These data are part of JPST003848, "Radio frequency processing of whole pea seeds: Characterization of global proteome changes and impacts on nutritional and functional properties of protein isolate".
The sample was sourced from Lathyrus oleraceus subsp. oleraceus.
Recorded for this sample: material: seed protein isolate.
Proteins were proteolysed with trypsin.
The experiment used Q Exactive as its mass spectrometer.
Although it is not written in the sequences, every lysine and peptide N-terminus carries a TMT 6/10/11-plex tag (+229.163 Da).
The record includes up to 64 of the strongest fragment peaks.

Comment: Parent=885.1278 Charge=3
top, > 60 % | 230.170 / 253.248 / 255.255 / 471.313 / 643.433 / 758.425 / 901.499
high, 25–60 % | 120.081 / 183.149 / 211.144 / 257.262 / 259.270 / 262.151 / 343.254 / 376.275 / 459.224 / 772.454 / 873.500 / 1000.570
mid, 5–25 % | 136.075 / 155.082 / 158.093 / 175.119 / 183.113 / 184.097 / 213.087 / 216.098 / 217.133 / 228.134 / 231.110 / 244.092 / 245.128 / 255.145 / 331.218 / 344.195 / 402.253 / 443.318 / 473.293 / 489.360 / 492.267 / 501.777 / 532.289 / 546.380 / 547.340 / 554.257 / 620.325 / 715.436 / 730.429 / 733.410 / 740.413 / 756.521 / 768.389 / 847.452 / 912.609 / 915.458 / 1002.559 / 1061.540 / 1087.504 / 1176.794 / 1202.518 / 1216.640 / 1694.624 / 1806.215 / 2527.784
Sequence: LQPFGEVPLIQDGDFTLYESR (secure, 99%)
Mods: only the fixed ones | Monoisotopic mass: 2652.3638 Da | Matched intensity: 39% | Bonds covered: 12 of 20 | Protein: glutathione transferase (KIW84_055425, A0A9D5ALC8) | Location: 47-67 | Protein's organism: Pisum sativum | Precursor neutral mass: 2652.362 Da | Order not fixed by the main ion series: P3-F4, P8-D12, G13-D14, T16-L17, Y18-E19
Matched peaks: 120.08 [F immonium], 136.08 [Y immonium], 158.09 [y1-NH3], 175.12 [y1], 230.17 [intact tag], 262.15 [y2], 343.25 [b1], 443.32 [a2], 471.31 [b2], 554.26 [y4], 715.44 [b4], 768.39 [y6], 772.45 [b5], 873.50 [a6], 901.50 [b6], 915.46 [y7], 1000.57 [b7], 1087.50 [y9]